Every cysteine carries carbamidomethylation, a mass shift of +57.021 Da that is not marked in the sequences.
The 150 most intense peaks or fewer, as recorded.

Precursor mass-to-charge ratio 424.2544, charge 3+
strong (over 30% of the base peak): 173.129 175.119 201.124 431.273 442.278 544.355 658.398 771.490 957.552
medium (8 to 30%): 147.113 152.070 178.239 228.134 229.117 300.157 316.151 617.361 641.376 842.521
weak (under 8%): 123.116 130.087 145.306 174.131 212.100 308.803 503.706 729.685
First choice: LSIDALNLAGKR
Certainty: very strong, 99%
Elemental formula: C55H99N17O17
Monoisotopic mass: 1269.7405 Da
Explained intensity: 81%
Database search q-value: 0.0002
Measured neutral mass: 1269.741 Da
What each peak is:
a2 173.129
a2 13C 174.131
y1 175.119
b2 201.124
int. LN 228.134
int. ID 229.117
int. IDA 300.157
int. SID 316.151
y4 431.273
y5 544.355
y6-NH3 641.376
y6 658.398
y7 771.490
y8 842.521
y9 957.552

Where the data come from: The study covers Spodoptera frugiperda and Trichoplusia ni. The sample: strain: High Five; material: cells; extract: tryptic peptides, high pH reversed-phase prefractionated; method: MaxQuant Andromeda peak list, HCD FTMS. Enzymatic digestion was performed using trypsin. Fragment peaks have been charge-reduced to 1+ wherever their charge could be determined.